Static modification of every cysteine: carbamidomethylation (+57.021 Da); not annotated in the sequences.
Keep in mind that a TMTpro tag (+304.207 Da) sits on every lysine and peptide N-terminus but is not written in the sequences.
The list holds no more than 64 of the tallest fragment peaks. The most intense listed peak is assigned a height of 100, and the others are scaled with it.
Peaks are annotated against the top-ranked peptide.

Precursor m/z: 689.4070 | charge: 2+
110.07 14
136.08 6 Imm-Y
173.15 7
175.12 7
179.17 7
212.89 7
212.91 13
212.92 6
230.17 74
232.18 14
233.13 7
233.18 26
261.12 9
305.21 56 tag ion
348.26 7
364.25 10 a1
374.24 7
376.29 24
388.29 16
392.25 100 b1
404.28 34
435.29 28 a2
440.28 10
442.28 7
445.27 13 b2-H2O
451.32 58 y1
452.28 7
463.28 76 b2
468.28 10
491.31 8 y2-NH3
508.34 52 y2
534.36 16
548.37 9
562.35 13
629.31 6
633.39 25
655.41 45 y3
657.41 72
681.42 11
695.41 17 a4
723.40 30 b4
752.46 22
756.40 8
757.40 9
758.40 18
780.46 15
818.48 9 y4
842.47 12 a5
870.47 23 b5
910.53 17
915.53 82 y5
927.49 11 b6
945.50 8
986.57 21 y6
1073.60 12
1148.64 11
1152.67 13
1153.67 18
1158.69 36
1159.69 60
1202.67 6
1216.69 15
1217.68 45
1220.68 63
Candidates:
1. SAPYFGK	99%
Modifications: only the fixed ones
Calculated mass: 1376.7949 Da
Precursor mass error: +3.3 ppm
Share of listed intensity explained: 44%
Bonds covered: 6 of 6
Source protein: NADH dehydrogenase [ubiquinone] 1 alpha subcomplex assembly factor 2 (NDUFAF2, Q8N183)
Protein positions: 134-140
Organism: Homo sapiens
Observed mass: 1376.799 Da
Cleavage: one end was not made by the enzyme
Stretches of unproven order: none

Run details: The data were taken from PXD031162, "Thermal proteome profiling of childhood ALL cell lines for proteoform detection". Species: Homo sapiens. The sample: material: cells; health: childhood B cell precursor acute lymphoblastic leukemia; extract: soluble protein after heat treatment; fraction: 56. The protease used was trypsin. The fragmentation method was HCD, and the measurements were made on Q Exactive HF.